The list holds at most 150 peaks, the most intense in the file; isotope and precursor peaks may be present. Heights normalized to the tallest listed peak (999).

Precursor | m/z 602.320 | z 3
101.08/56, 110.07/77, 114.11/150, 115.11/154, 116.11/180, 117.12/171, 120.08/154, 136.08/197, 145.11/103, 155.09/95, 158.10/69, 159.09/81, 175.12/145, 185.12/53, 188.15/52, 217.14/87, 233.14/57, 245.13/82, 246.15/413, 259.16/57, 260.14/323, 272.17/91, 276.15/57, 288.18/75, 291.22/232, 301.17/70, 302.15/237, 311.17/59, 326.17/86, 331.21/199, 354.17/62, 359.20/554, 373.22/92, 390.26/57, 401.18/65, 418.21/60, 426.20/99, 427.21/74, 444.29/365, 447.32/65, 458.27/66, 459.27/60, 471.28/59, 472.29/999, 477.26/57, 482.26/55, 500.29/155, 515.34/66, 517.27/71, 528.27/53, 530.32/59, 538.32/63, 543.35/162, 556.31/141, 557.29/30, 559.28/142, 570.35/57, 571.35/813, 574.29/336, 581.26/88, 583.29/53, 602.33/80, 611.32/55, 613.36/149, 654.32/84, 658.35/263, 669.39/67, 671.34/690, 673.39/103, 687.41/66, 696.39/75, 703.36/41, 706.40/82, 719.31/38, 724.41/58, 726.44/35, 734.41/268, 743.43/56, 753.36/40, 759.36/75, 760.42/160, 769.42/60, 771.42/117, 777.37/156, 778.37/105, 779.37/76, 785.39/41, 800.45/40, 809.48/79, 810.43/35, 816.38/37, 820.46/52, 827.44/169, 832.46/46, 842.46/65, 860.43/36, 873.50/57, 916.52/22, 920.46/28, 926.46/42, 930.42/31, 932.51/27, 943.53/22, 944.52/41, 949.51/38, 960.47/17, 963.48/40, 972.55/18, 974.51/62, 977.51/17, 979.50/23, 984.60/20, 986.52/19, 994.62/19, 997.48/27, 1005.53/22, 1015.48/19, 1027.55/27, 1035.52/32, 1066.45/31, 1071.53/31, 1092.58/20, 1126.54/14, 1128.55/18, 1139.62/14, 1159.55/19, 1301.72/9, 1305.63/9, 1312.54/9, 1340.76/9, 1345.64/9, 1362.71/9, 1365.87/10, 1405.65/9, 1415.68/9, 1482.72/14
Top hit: (itraq4)-DVLVYPFGVPGVGDAR - 0.99
PTMs: an iTRAQ 4-plex tag on the N-terminus | Theoretical neutral mass: 1803.9641 Da | Matched intensity: 55% | Bond coverage: 12 of 15 | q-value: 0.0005 | Protein: ABC transporter ATP-binding protein/permease (DN052_05525, A0A2W1KJE4) | Taxon: Acidithiobacillus ferrooxidans | Neutral mass: 1803.938 Da | Order not fixed by the main ion series: G8-V9, V12-D14
Peak identities: tag reporter at 114.11, tag reporter at 115.11, tag reporter at 116.11, tag reporter at 117.12, imm(F) at 120.08, imm(Y) at 136.08, y1-NH3 at 158.10, y1 at 175.12, y2 at 246.15, b1 at 260.14, int. PFG at 302.15, a2 at 331.21, b2 at 359.20, y4-NH3 at 401.18, int. PGVGD at 426.20, a3 at 444.29, b3 at 472.29, y5 at 517.27, b4 at 571.35, y6 at 574.29, precursor³⁺ at 602.33, y7-NH3 at 654.32, y13-H2O²⁺ at 658.35, y7 at 671.34, b5 at 734.41, y9-NH3 at 810.43, y9 at 827.44, y10 at 974.51

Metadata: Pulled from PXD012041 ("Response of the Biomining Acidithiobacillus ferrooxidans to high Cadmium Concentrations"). Taxon: Acidithiobacillus ferrooxidans ATCC 53993. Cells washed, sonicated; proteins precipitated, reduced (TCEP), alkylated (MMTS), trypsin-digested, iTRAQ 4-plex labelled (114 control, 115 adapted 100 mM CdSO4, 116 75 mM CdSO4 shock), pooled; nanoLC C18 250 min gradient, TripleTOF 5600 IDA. Sample details: strain: ATCC 53993; material: cells; itraq mix: control (114), adapted to 100 mM CdSO4 (115), 60 min shock in 75 mM CdSO4 (116). The proteins had been digested by trypsin. Spectra from TripleTOF 5600.